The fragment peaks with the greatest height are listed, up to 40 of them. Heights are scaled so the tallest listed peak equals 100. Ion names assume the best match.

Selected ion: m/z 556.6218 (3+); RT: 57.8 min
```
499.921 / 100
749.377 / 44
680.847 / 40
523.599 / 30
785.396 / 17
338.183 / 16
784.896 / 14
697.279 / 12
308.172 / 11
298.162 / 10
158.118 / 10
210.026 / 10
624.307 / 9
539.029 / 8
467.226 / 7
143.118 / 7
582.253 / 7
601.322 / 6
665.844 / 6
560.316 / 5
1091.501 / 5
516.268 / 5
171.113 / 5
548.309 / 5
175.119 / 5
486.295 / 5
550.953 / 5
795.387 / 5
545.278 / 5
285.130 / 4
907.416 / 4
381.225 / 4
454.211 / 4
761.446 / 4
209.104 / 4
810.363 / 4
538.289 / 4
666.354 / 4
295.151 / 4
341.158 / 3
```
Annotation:
175.119: y1 +R
338.183: y2 +Y
467.226: y3 +E
582.253: y4 +D
697.279: y5 +D
810.363: y6 +L
907.416: y7 +P
454.211: y7^2
1091.501: y9 +PS
624.307: y10^2 +R
680.847: y11^2 +L
749.377: y12^2 +H
499.921: y12^3
784.896: y13^2 +A
523.599: y13^3
171.113: b2 +VA
308.172: b3 +H
761.446: b7
381.225: b7^2
486.295: b9^2 +PL
601.322: b11^2 +DD
665.844: b12^2 +E
143.118: a2
209.104: internal AH
785.396: y13^2 M+1
Best candidate: VAHLRPSPLDDEYR 99%
Elemental formula: C73H114N22O23
Theoretical neutral mass: 1666.8427 Da
Mass error: +0.5 ppm
Share of listed intensity explained: 81%
Cleavages seen: 12 of 13
Precursor neutral mass: 1666.844 Da
Residues whose order the peaks leave open: P6-S7

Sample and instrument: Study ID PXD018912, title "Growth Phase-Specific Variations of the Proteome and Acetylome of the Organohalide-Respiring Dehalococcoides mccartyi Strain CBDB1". Sample organism: Dehalococcoides mccartyi CBDB1. The sample: strain: CBDB1; material: cells; medium: carbonate-buffered synthetic medium with acetate, hydrogen and 1,2,3-trichlorobenzene. Proteolysis: trypsin.